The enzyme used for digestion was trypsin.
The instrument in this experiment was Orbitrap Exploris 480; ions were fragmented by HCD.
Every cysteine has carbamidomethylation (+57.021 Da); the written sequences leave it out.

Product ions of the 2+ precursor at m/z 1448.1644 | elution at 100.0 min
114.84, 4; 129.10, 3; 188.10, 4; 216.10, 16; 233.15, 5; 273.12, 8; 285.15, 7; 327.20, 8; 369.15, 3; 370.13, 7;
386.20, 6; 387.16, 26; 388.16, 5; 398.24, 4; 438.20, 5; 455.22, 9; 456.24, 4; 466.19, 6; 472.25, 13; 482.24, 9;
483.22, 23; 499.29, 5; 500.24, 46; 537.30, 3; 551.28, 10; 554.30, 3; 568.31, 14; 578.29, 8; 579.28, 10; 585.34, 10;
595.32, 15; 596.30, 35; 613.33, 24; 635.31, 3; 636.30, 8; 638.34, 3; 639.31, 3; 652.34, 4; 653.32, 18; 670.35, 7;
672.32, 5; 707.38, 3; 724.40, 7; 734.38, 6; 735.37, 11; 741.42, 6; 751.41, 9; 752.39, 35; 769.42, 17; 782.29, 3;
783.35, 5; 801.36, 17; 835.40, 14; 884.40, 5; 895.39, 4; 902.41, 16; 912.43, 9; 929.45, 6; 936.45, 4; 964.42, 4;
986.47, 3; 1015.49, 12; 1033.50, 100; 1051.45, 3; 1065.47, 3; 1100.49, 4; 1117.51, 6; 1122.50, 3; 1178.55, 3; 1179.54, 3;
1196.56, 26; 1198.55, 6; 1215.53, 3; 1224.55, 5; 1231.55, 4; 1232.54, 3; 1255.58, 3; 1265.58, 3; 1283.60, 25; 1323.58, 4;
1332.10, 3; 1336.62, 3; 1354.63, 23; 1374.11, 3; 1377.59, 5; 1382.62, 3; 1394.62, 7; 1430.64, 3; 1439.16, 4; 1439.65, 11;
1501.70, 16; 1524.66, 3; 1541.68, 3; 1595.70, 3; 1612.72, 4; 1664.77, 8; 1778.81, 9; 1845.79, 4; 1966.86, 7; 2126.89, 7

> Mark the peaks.
y2 +TL (233.15) | y7 (835.40) | y8 +T (936.45) | y9 +P (1033.50) | y10 +Y (1196.56) | y11 +S (1283.60) | y12 +A (1354.63) | y13 +F (1501.70) | y14 +Y (1664.77) | y15 +N (1778.81) | y17 +GM (1966.86) | y18 +C (2126.89) | y21++ +LGV (1198.55) | b2 +NT (216.10) | b3 +G (273.12) | b4 +N (387.16) | b5 +L (500.24) | b6 +L (613.33) | b7 +G (670.35) | b8 +V (769.42) | b9 +C (929.45) | b10 +G (986.47) | b11 +M (1117.51) | b12 +N (1231.55) | b13 +Y (1394.62) | b14 +F (1541.68) | b15 +A (1612.72) | b24++ (1332.10) | b25++ +T (1382.62) | y9-H2O (1015.49) | y10-H2O (1178.55) | y10-NH3 (1179.54) | y11-H2O (1265.58) | y12-H2O (1336.62) | b4-H2O (369.15) | b4-NH3 (370.13) | b5-H2O (482.24) | b5-NH3 (483.22) | b6-H2O (595.32) | b6-NH3 (596.30) | b7-H2O (652.34) | b7-NH3 (653.32) | b8-H2O (751.41) | b8-NH3 (752.39) | b9-NH3 (912.43) | b11-NH3 (1100.49) | b13-NH3 (1377.59) | b14-NH3 (1524.66) | b15-NH3 (1595.70) | b17-NH3 (1845.79) | b22-NH3++ (1215.53) | b24-NH3++ (1323.58) | b25-NH3++ (1374.11) | a2 (188.10) | a5 (472.25) | a8 (741.42) | precursor-H2O++ (1439.16) | precursor-NH3++ (1439.65) | int GNL (285.15) | int PTK (327.20) | int TGNL (386.20) | int GNLL (398.24) | int PTKEES (672.32)

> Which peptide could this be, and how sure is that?
- NTGNLLGVCGMNYFASYPTKEESETL 99%

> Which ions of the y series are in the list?
y2, y7, y8, y9, y10, y11, y12, y13, y14, y15, y17, y18 and y21.

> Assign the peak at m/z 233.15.
m/z 233.15 is y2: the last 2 residues (TL), charge 1+.

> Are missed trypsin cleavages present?
1 found, after K20.